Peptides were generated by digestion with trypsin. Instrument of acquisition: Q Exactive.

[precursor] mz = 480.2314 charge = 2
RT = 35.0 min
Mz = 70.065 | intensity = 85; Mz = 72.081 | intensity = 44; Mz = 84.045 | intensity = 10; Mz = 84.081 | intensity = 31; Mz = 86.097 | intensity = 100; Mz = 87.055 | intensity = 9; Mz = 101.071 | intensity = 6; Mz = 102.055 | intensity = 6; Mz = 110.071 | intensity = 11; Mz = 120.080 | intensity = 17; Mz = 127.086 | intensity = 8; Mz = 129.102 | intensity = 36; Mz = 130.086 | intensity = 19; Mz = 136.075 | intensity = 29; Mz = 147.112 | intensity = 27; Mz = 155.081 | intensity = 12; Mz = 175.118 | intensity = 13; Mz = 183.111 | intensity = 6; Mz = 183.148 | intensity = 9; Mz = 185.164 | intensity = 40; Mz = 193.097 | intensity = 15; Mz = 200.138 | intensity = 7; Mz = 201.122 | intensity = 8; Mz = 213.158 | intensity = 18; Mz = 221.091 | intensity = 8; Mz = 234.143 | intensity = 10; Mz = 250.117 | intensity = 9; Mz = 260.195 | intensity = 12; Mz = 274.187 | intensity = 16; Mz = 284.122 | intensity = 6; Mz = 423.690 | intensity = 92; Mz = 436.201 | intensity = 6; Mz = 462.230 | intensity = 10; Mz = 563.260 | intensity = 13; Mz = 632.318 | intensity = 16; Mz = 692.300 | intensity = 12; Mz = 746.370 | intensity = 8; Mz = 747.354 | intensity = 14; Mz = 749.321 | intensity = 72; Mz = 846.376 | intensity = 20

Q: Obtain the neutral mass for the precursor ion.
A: 958.448 Da, where the mass equals 2 times (m/z − 1.00728).

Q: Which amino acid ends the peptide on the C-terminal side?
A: R, that is, arginine.

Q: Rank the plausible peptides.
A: LPGEC(+57.02)EVR (0.90)

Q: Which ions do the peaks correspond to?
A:
m/z 70.07: Imm-P
m/z 72.08: Imm-V
m/z 84.05: Imm-E-H2O
m/z 86.10: Imm-L/I
m/z 102.06: Imm-E
m/z 127.09: PG-CO internal
m/z 155.08: PG internal
m/z 175.12: y1+
m/z 183.15: a2+
m/z 274.19: y2+
m/z 284.12: PGE internal
m/z 423.69: y7++
m/z 563.26: y4+
m/z 692.30: y5+
m/z 749.32: y6+
m/z 846.38: y7+

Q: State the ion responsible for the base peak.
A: The peak at m/z 86.097 comes from Imm-L/I, that is, the immonium ion of leucine or isoleucine.

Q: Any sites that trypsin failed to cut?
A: Missed cleavages: none.

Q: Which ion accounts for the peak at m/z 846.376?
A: m/z 846.376 is y7+: the last 7 residues (PGECEVR), charge 1+.